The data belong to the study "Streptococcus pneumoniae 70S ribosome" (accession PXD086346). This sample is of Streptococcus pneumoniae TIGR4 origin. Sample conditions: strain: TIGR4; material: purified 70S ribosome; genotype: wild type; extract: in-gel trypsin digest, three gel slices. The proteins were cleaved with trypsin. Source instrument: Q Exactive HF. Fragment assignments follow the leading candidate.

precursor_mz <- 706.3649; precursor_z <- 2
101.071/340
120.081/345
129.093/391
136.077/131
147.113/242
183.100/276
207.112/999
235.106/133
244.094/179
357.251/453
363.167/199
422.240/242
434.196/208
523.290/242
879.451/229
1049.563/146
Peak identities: 147.113: y1 +K, 422.240: y3 +FQ, 523.290: y4 +T, 879.451: y7 +NEL, 1049.563: y9 +AV, 235.106: b2 +SF, 363.167: b3 +Q, 434.196: b4 +A, 207.112: a2, 244.094: internal NE, 101.071: imm Q, 120.081: imm F
Best match: SFQAVNELTFQK (0.99)
Modified residues: none
Monoisotopic mass: 1410.7143 Da
Intensity explained: 74%
Backbone bonds with an ion: 7 of 11
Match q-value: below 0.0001
Protein match: ABC transporter, ATP-binding/permease protein (SP_1840, A0A0H2URH6)
Position in protein: 222-233
Taxon: Streptococcus pneumoniae
Observed mass: 1410.715 Da
Stretches of unproven order: S1-F2, N6-L8, F10-Q11